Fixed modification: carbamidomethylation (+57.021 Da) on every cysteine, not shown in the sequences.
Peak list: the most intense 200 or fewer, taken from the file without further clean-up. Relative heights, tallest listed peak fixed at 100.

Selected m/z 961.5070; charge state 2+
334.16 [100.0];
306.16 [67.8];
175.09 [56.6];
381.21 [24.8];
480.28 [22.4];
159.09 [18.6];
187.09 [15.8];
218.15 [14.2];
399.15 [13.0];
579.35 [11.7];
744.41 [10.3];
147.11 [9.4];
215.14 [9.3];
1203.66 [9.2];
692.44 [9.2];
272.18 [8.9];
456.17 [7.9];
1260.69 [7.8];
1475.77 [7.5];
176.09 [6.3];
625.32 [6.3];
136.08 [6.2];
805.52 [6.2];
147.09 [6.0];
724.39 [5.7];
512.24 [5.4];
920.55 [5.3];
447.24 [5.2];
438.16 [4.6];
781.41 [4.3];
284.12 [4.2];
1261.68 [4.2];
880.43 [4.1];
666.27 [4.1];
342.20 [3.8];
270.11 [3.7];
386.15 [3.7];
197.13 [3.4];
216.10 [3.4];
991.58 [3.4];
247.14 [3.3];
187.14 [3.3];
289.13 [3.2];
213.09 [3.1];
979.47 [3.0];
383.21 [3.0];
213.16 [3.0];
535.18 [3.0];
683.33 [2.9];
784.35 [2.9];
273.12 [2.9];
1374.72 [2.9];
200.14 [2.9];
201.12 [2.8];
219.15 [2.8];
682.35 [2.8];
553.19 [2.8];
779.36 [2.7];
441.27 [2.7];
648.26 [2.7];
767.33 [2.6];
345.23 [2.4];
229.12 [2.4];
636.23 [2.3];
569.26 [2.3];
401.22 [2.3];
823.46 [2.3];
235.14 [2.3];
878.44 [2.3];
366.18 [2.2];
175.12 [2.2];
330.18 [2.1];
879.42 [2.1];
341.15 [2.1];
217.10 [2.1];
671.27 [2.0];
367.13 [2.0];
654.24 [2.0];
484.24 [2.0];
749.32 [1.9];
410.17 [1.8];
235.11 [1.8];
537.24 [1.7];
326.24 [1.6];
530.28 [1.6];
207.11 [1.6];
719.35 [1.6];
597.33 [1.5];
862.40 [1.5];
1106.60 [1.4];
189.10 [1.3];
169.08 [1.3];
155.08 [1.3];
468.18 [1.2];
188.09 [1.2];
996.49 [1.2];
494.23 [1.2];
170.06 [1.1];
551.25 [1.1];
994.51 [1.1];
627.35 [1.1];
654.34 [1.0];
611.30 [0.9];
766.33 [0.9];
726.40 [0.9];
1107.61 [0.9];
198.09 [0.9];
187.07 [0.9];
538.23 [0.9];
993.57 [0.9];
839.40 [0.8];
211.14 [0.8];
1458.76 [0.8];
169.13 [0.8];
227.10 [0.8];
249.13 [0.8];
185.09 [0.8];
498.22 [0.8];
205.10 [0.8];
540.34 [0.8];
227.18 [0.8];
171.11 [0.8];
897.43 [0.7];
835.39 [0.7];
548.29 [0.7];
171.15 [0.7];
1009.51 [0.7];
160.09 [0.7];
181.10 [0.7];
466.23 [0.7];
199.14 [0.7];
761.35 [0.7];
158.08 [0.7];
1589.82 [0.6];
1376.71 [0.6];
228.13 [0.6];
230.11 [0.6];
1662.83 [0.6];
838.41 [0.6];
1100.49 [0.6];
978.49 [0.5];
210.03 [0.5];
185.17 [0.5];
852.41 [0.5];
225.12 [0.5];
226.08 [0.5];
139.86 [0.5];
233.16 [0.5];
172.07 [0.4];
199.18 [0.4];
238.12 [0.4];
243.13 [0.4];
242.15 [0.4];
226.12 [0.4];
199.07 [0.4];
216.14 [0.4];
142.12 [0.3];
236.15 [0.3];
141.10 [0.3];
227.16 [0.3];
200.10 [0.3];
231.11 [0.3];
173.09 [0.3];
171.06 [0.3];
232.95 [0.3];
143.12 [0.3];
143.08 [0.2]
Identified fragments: 334.16 [b2], 306.16 [a2], 381.21 [y3], 480.28 [y4], 159.09 [Imm-W], 218.15 [y2], 399.15 [int. PDAD], 579.35 [y5], 147.11 [y1], 215.14 [int. IT], 1203.66 [y11], 692.44 [y6], 1260.69 [y12], 1475.77 [y14], 625.32 [int. PDADIL], 136.08 [Imm-Y], 805.52 [y7], 512.24 [int. PDADI], 920.55 [y8], 447.24 [b3], 284.12 [int. PDA], 1261.68 [y12 13C], 342.20 [int. DIL], 270.11 [int. GPD], 197.13 [int. IT-18], 216.10 [int. TN], 991.58 [y9], 187.14 [int. IT-28], 213.09 [int. PD], 383.21 [int. WIT-18], 213.16 [int. LV], 273.12 [int. TNG], 1374.72 [y13], 200.14 [y2-18], 201.12 [y2-17], 441.27 [int. DILV], 229.12 [int. DI], 401.22 [int. WIT], 341.15 [int. GPDA], 235.11 [int. YA], 326.24 [int. ILV], 530.28 [b4-18], 207.11 [int. YA-28], 719.35 [b6], 155.08 [int. GP], 198.09 [int. TN-18], 187.07 [int. DA], 1458.76 [y14-17], 185.09 [int. PD-28], 227.18 [int. IL], 548.29 [b4], 171.15 [int. VV-28], 160.09 [Imm-W 13C], 199.14 [int. VV], 185.17 [int. LV-28], 172.07 [int. NG], 199.18 [int. IL-28], 216.14 [int. IT 13C]
Best candidate: FWITNGPDADILVVYAK
Est. probability: 99%
Alternatives: none in contention
Modified residues: none | Error: +0.5 ppm | Matched intensity: 63% | Bonds covered: 14 of 16 | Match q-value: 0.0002 | Precursor neutral mass: 1920.999 Da | Stretches of unproven order: F1-W2, P7-D8

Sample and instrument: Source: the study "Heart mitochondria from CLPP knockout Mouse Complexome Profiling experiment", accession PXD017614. The sample is from Mus musculus. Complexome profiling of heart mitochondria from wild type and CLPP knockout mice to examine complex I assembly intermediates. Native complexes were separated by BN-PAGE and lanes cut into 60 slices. Sample details: material: heart mitochondria; extract: digitonin, BN-PAGE gel slices. Digestion of the proteins employed trypsin. Acquisition was done on Q Exactive. Fragments with a clear isotope pattern were recalculated as singly charged ions.